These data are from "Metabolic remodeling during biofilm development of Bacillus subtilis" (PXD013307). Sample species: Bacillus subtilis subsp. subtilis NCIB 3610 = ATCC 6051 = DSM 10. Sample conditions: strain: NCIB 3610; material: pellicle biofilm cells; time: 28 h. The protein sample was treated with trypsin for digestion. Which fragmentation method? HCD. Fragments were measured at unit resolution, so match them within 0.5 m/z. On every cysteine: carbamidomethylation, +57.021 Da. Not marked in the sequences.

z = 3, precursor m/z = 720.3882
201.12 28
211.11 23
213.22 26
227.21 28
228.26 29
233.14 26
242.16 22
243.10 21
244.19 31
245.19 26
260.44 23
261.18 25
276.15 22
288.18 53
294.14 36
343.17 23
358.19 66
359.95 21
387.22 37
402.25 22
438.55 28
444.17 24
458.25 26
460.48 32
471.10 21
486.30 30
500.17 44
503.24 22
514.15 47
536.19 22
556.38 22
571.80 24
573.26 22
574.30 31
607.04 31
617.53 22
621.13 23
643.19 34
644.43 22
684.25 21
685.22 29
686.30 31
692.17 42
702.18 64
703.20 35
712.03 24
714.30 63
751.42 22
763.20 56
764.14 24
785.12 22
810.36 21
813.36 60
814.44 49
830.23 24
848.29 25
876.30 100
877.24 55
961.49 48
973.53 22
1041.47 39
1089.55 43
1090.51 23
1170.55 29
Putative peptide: LQNAFGAVLGVQDCWLVLR
Probability: 0.99
Modifications: only the fixed ones
Elemental formula: C98H155N27O26S
Bonds covered: 11 of 18
Organism: Bacillus subtilis
Precursor neutral mass: 2158.143 Da
Order not shown by the fragments: L1-Q2, N3-F5, G6-A7, V8-L9, D13-C14, L18-R19
Peaks accounted for:
702.18 → b7
714.30 → p-H2O+++
288.18 → y2
961.49 → y7
500.17 → y4
1089.55 → y8
387.22 → y3
703.20 → b7 M+1
686.30 → y5
574.30 → b5
486.30 → b10++
685.22 → b7-NH3
458.25 → b9++
830.23 → b15++
1090.51 → y8 M+1
242.16 → b2
684.25 → b7-H2O